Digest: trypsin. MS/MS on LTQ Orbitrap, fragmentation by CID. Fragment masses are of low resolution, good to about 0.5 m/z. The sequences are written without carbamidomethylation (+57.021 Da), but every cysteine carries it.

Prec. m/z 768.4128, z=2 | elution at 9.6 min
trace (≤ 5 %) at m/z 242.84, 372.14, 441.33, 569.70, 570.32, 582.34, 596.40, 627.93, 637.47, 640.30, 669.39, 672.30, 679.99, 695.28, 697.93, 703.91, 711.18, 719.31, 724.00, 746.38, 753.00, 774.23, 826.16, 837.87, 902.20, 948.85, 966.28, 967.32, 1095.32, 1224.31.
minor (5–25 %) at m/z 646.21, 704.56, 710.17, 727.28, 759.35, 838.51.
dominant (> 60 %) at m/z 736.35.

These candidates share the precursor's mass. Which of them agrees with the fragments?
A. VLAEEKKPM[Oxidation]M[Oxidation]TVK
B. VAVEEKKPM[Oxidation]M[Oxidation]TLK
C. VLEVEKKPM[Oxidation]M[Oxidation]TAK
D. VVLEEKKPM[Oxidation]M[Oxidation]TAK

D, that is, VVLEEKKPM[Oxidation]M[Oxidation]TAK.

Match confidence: confident
Annotated peaks: 710.17 [y_6]; 711.18 [y_6 isotope]; 759.35 [precursor-H2O++]; 826.16 [b_7]; 966.28 [y_8]; 967.32 [y_8 isotope]; 1095.32 [y_9]; 1224.31 [y_10]